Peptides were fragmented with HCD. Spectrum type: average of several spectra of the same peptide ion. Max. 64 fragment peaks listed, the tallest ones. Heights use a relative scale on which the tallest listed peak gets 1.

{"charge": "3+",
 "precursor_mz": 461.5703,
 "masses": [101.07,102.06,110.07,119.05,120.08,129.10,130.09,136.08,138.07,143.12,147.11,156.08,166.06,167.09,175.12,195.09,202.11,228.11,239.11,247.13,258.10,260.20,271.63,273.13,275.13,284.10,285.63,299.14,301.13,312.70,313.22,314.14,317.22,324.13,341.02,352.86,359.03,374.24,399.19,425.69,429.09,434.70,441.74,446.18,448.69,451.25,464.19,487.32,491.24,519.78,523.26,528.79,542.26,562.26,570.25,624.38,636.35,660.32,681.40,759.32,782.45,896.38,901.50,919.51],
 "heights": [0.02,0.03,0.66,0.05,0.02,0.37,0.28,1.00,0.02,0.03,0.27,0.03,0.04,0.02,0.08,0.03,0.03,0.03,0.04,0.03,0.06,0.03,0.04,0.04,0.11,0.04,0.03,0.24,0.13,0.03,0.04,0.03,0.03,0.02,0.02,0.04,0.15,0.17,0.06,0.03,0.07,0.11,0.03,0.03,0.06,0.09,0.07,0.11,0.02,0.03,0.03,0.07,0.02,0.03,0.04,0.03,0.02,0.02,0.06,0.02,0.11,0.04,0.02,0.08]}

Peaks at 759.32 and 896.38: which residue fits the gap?
A gap of 137.06 fits histidine (H), residue mass 137.06.

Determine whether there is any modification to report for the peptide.
No, there is none to report.

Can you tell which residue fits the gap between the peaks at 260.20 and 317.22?
It works out to 57.02, which fits glycine (G) (residue mass 57.02).

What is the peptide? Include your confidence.
- YYHHTGHIGGIK | 99%

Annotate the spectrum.
imm(H) 110.07
y1-H2O 129.10
y1-NH3 130.09
imm(Y) 136.08
y1 147.11
int(GH-CO) 167.09
int(GH) 195.09
int(HT) 239.11
int(HH-CO) 247.13
y2 260.20
int(HH) 275.13
a2 299.14
b4^2 301.13
y6^2 312.70
y3 317.22
y10^3 352.86
y4 374.24
b3-H2O 446.18
b7^2 448.69
y9-H2O^2 451.25
b3 464.19
y5 487.32
y10-H2O^2 519.78
y10^2 528.79
b10^2 562.26
y6 624.38
y7 681.40
b6 759.32
y8 782.45
b7 896.38
y9-H2O 901.50
y9 919.51